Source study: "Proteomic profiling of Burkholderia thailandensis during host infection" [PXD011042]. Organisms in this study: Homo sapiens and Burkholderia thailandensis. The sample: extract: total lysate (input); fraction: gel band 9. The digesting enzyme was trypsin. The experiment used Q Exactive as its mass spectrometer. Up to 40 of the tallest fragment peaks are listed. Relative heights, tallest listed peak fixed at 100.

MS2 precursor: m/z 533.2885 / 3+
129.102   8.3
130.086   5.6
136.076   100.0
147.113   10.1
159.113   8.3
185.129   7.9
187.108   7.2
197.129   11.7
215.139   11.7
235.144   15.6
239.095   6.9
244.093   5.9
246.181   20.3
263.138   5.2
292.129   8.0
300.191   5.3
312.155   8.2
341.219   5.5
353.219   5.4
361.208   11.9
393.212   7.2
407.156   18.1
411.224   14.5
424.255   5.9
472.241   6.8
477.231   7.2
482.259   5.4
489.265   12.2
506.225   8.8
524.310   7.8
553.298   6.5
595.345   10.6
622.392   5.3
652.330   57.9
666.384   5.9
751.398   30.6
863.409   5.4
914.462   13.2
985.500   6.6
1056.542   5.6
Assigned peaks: 147.11 -> y1+ +K, 246.18 -> y2+ +V, 361.21 -> y3+ +D, 489.27 -> y4+ +Q, 652.33 -> y5+ +Y, 751.40 -> y6+ +V, 914.46 -> y7+ +Y, 985.50 -> y8+ +A, 1056.54 -> y9+ +A, 129.10 -> y1-H2O+, 130.09 -> y1-NH3+, 472.24 -> y4-NH3+, 312.16 -> b3-H2O+, 411.22 -> b4-H2O+, 524.31 -> b5-H2O+, 595.35 -> b6-H2O+, 666.38 -> b7-H2O+, 215.14 -> a2+, 159.11 -> int. SV-CO, 185.13 -> int. IA, 187.11 -> int. SV, 235.14 -> int. YV-CO, 244.09 -> int. QD, 263.14 -> int. YV, 292.13 -> int. YQ, 300.19 -> int. LSV, 407.16 -> int. YQD, 506.23 -> int. VYQD, 136.08 -> imm. Y
Putative peptide: ELSVIAAYVYQDVK
Est. probability: 0.99
Could also be: -
Mods: none
Monoisotopic mass: 1596.8399 Da
Mass error: +2.3 ppm
Bond coverage: 9 of 13
Protein: TonB-dependent siderophore receptor family protein (C7S16_0599, A0AAW9D3B9)
Position in protein: 607-620
Stretches of unproven order: E1-I5